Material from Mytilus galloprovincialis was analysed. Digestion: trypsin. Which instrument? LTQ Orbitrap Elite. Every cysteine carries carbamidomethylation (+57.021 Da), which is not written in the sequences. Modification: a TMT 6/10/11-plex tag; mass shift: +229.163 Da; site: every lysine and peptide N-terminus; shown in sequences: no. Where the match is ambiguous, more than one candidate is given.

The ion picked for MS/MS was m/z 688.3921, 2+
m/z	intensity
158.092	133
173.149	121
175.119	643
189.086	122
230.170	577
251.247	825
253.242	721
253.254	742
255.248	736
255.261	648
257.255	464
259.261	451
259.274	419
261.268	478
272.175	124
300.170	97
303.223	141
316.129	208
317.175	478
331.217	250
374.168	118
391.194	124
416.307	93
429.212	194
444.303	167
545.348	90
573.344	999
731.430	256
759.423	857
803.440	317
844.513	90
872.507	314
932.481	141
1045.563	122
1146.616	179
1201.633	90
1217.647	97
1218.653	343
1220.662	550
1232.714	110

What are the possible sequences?
* TIEWLISER, probability 0.99

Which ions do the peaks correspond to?
y1-NH3 (158.092), y1 (175.119), whole tag (230.170), a1 (303.223), b1 (331.217), y3-NH3 (374.168), y3 (391.194), a2 (416.307), int IEW (429.212), b2 (444.303), a3 (545.348), b3 (573.344), a4 (731.430), b4 (759.423), y6 (803.440), a5 (844.513), b5 (872.507), y7 (932.481), y8 (1045.563)